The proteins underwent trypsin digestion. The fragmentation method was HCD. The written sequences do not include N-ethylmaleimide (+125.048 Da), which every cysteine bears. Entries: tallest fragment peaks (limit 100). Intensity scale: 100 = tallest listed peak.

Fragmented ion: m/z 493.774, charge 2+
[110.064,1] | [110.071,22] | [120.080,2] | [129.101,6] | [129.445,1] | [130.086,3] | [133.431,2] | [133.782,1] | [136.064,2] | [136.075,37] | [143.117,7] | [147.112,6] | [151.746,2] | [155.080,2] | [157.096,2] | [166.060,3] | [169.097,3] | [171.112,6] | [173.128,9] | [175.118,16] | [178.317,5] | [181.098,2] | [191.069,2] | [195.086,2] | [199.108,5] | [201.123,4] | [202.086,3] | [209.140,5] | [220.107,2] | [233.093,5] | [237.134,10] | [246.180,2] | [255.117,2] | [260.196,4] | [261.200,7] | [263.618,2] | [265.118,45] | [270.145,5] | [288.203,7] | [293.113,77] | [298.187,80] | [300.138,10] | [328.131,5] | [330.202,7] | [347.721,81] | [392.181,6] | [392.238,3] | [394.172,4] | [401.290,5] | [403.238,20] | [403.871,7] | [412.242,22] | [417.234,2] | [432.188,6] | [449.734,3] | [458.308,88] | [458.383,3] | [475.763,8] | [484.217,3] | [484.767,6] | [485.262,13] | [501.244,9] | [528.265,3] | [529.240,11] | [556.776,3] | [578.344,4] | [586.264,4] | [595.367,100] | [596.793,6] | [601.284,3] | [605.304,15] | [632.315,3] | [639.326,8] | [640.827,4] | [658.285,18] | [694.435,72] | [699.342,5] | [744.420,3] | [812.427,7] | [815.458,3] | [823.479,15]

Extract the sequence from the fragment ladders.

Precursor neutral mass is 985.533 Da (m/z 493.774, charge state 2+).

y ladder as read from the C-terminus, with water plus a proton (19.018) as the base:
y1 175.118: +156.100 = R
y2 288.203: +113.085 = L/I
y3 401.290: +113.087 = L/I
y4 458.308: +57.018 = G
y5 595.367: +137.059 = H
y6 694.435: +99.068 = V
y7 823.479: +129.044 = E
MH+ exceeds the last y ion by 163.06, corresponding to Y

b series | from N-terminus | start H+ (1.007):
b2 293.113: +292.106 = a gap that fits E + Y (order open)
b3 392.181: +99.068 = V
b4 529.240: +137.059 = H
b5 586.264: +57.024 = G
b6 699.342: +113.078 = L/I
b7 812.427: +113.085 = L/I
How far from the last b ion to MH+ minus water? 156.10 = R

So the match is YEVHGIIR, and its mass works out to 985.535 Da. The mass differences alone cannot distinguish L from I.

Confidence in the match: firm
Explained peaks:
- imm. H, 110.071
- imm. Y, 136.075
- int GI-CO, 143.117
- int GI, 171.112
- y1+, 175.118
- int HG, 195.086
- int VH-CO, 209.140
- int VH, 237.134
- a2+, 265.118
- y2+, 288.203
- b2+, 293.113
- y5++, 298.187
- y6++, 347.721
- b3+, 392.181
- y3+, 401.290
- y7-H2O++, 403.238
- y7++, 412.242
- y4+, 458.308
- p-H2O++, 484.767
- p-NH3++, 485.262
- a4+, 501.244
- b4+, 529.240
- y5-NH3+, 578.344
- b5+, 586.264
- y5+, 595.367
- y6+, 694.435
- b6+, 699.342
- b7+, 812.427
- y7+, 823.479